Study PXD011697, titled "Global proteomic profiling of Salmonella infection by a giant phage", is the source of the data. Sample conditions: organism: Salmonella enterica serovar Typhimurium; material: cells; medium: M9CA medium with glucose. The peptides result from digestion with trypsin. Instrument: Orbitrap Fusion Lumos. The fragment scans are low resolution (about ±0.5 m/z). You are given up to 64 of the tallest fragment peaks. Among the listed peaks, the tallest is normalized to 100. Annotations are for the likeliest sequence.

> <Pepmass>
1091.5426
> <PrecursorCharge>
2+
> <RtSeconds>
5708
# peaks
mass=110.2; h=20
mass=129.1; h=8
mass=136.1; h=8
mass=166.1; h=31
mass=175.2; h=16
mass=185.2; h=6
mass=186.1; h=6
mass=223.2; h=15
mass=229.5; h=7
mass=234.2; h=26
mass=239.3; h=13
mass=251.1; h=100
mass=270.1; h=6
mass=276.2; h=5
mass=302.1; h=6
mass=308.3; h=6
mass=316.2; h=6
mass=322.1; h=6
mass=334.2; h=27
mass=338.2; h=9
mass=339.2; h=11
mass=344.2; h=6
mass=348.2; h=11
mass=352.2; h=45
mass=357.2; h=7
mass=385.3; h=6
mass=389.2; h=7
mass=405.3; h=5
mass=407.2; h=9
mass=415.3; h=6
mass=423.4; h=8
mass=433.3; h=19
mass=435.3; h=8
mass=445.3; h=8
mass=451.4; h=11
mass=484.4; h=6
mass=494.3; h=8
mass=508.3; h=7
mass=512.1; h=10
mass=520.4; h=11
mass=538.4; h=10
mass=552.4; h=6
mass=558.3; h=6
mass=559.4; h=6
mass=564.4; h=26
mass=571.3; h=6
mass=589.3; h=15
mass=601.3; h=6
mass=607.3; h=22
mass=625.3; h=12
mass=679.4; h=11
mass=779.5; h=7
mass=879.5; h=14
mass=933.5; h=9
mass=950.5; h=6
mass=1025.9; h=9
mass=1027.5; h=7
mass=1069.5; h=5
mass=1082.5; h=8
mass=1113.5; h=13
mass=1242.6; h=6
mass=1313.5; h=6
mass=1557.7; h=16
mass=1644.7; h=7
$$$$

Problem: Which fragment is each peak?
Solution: 175.2 is y1, 322.1 is y2, 435.3 is y3, 564.4 is y4, 679.4 is y5, 879.5 is y7, 950.5 is y8, 1113.5 is y9, 1242.6 is y10, 1313.5 is y11, 1557.7 is y13, 779.5 is y13(2+), 1644.7 is y14, 251.1 is b2, 352.2 is b3, 451.4 is b4, 538.4 is b5, 625.3 is b6, 1069.5 is b10, 933.5 is y8-17, 334.2 is b3-18, 433.3 is b4-18, 520.4 is b5-18, 607.3 is b6-18, 223.2 is a2, 423.4 is a4, 1082.5 is prec-18(2+), 110.2 is immonium H, 136.1 is immonium Y

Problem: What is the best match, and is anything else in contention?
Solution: IHTVSSPFAEYASLDELFR (confidence 0.99)

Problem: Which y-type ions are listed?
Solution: y1, y2, y3, y4, y5, y7, y8, y9, y10, y11, y13 and y14.

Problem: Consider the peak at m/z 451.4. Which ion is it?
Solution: Peak at m/z 451.4, assigned b4: the first 4 residues (IHTV), charge 1+.